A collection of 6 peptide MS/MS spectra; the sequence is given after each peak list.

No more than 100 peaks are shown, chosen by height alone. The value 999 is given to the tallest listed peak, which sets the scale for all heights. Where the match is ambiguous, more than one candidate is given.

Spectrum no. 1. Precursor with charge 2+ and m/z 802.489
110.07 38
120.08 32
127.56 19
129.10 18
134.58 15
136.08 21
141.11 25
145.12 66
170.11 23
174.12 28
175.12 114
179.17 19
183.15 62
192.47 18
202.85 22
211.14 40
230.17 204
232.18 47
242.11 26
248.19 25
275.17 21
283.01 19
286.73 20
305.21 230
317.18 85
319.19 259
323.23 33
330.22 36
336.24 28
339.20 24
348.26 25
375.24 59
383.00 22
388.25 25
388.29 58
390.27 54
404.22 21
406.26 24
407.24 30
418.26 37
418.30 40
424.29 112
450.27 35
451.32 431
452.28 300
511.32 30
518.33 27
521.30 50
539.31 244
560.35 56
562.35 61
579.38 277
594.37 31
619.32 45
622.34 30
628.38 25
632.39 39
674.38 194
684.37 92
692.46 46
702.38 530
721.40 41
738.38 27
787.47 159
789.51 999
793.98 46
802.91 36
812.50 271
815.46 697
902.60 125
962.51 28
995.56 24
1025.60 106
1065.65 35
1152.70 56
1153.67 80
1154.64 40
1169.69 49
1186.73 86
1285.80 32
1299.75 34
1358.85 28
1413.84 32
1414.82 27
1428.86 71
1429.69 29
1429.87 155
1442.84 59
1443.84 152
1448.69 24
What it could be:
1. (+304.21)-FSYLPIQK(+304.21) (99%)
Peak identities:
120.08	imm. F
136.08	imm. Y
183.15	internal LP-CO
211.14	internal LP
305.21	intact tag
339.20	internal PIQ
424.29	a1+
451.32	y1+
452.28	b1+
511.32	a2+
521.30	b2-H2O+
539.31	b2+
562.35	y2-NH3+
579.38	y2+
674.38	a3+
684.37	b3-H2O+
692.46	y3+
702.38	b3+
787.47	a4+
789.51	y4+
793.98	prec-NH3++
815.46	b4+
902.60	y5+
1025.60	b6+
1065.65	y6+
1152.70	y7+

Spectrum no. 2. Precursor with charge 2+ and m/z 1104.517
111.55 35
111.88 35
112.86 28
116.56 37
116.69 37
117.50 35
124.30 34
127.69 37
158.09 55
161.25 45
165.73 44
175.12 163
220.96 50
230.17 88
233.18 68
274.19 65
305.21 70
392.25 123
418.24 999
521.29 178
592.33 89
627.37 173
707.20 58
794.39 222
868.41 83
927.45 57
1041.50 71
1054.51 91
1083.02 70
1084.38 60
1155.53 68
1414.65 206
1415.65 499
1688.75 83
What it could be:
1. (+304.21)-SEASDSGSESVSFTDGSVR (99%)
Peak identities:
158.09	y1-NH3+
175.12	y1+
274.19	y2+
305.21	intact tag
392.25	b1+
418.24	y4+
521.29	b2+
592.33	b3+
794.39	b5+
868.41	y8+
1054.51	y10+
1414.65	y14+

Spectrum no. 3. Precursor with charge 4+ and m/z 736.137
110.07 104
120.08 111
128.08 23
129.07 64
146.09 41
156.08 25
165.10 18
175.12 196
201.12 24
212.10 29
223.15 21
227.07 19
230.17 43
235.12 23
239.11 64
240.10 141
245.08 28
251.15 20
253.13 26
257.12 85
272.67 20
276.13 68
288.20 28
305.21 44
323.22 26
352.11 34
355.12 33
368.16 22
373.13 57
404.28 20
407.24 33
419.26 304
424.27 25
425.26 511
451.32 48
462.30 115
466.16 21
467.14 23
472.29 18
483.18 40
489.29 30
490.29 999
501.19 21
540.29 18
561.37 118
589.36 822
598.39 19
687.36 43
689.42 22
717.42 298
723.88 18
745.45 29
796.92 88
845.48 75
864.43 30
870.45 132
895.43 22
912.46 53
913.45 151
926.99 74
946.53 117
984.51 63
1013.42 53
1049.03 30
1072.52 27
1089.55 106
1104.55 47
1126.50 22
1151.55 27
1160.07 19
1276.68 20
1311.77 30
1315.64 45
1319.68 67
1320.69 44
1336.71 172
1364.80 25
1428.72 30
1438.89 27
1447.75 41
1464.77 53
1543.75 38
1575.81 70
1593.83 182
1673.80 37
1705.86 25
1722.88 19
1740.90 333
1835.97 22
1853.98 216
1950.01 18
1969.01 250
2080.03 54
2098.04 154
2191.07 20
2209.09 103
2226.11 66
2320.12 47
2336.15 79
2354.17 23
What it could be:
1. (+304.21)-NAVQQEDLFQQPGLRPEFDHIR (99%)
Peak identities:
110.07	imm. H
120.08	imm. F
175.12	y1+
223.15	internal HI-CO
227.07	internal ED-H2O
245.08	internal ED
251.15	internal HI
257.12	internal QQ
276.13	internal FQ
288.20	y2+
305.21	intact tag
355.12	internal QED-H2O
373.13	internal QED
419.26	b1+
424.27	internal PGLR
425.26	y3+
462.30	a2+
472.29	b2-H2O+
490.29	b2+
501.19	internal QQED
540.29	y4+
561.37	a3+
589.36	b3+
687.36	y5+
689.42	a4+
717.42	b4+
723.88	y12-H2O++
796.92	y13++
845.48	b5+
870.45	y14++
895.43	y7-H2O+
913.45	y7+
926.99	y15++
984.51	y16++
1049.03	y17++
1072.52	b7-NH3+
1089.55	b7+
1104.55	y18-NH3++
1319.68	y11-NH3+
1320.69	y11-NH3+ M+1
1336.71	y11+
1447.75	y12-NH3+
1464.77	y12+
1575.81	y13-NH3+
1722.88	y14-NH3+
2080.03	y17-NH3+
2336.15	y19-NH3+

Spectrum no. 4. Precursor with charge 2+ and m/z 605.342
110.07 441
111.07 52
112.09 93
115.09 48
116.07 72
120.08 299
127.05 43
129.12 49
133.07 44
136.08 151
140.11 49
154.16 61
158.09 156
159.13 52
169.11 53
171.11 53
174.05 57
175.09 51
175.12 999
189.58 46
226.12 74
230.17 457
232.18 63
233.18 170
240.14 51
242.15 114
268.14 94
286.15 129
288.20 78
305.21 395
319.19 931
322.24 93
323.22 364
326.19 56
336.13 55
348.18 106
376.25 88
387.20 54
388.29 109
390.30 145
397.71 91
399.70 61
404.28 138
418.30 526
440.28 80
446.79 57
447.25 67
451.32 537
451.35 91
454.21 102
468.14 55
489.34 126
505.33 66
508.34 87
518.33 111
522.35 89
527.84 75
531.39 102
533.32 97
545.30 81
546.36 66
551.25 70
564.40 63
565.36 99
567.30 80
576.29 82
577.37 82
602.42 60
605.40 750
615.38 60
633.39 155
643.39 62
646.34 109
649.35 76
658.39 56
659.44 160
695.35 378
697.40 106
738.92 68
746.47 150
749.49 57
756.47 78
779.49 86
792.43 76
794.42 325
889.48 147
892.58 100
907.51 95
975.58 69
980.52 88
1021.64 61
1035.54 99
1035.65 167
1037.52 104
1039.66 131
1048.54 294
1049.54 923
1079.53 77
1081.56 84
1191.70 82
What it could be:
1. [+304.2071]-C[+45.9877]LQVLQR (90%)
Peak identities:
112.09	imm. R-NH3
158.09	y1-NH3+
175.12	y1+
286.15	y2-NH3+
305.21	intact tag
454.21	b1+
567.30	b2+
643.39	y5+
695.35	b3+
756.47	y6+
794.42	b4+
907.51	b5+

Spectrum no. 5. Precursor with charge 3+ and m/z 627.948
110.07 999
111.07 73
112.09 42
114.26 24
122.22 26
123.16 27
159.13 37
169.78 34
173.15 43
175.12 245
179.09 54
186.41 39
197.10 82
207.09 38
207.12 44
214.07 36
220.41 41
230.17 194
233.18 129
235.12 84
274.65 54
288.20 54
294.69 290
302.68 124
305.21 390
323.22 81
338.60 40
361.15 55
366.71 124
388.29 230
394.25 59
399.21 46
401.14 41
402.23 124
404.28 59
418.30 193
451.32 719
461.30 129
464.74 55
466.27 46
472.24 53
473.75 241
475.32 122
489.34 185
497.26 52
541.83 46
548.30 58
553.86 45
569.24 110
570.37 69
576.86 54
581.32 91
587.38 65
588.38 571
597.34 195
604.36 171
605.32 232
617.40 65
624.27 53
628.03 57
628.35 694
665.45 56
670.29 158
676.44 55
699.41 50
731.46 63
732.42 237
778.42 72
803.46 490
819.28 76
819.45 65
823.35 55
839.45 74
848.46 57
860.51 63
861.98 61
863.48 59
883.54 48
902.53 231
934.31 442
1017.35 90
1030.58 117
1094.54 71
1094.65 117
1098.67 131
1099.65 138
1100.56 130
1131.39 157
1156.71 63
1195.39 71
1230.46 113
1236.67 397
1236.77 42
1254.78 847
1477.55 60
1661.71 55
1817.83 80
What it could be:
1. [+304.2071]-C[+45.9877]DTC[+45.9877]DM[+15.9949]NVHK[+304.2071] (90%)
Peak identities:
110.07	imm. H
111.07	imm. H M+1
294.69	y2++
305.21	intact tag
361.15	internal M[+15.9949]NV
451.32	y1+
569.24	b2+
570.37	y2-H2O+
588.38	y2+
670.29	b3+
819.28	b4+
934.31	b5+
1017.35	b6-CH4SO+
1131.39	b7-CH4SO+
1195.39	b7+
1230.46	b8-CH4SO+

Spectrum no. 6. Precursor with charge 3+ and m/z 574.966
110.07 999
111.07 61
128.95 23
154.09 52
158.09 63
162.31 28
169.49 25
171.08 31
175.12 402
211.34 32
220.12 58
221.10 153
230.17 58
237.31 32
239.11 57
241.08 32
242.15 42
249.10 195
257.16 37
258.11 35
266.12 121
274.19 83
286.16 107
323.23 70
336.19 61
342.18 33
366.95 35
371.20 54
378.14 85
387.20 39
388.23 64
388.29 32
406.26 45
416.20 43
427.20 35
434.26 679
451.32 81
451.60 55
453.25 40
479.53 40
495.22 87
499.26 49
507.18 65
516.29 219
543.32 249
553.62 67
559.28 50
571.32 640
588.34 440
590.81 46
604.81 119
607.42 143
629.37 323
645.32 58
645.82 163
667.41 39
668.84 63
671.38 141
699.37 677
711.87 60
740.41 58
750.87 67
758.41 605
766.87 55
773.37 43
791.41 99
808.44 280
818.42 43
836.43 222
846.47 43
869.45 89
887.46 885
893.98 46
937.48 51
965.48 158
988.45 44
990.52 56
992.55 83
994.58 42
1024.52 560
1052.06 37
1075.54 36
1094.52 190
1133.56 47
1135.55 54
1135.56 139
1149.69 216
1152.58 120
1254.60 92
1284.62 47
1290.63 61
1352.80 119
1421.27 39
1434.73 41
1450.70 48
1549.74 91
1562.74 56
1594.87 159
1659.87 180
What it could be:
1. (+304.21)-EHQHEEIQNVR (99%)
Peak identities:
110.07	imm. H
111.07	imm. H M+1
158.09	y1-NH3+
175.12	y1+
242.15	internal IQ
257.16	y2-NH3+
266.12	internal HQ
274.19	y2+
286.16	b2++
342.18	y8+++
371.20	y3-NH3+
388.23	y3+
406.26	a1+
434.26	b1+
499.26	y4-NH3+
516.29	y4+
543.32	a2+
571.32	b2+
629.37	y5+
645.32	y10++
671.38	a3+
699.37	b3+
740.41	y6-H2O+
758.41	y6+
808.44	a4+
818.42	b4-H2O+
836.43	b4+
869.45	y7-H2O+
887.46	y7+
937.48	a5+
965.48	b5+
1024.52	y8+
1094.52	b6+
1135.55	y9-NH3+
1152.58	y9+

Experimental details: The sample material stems from Mus musculus. Digestion of the proteins employed trypsin. Spectrometer: Orbitrap Fusion Lumos.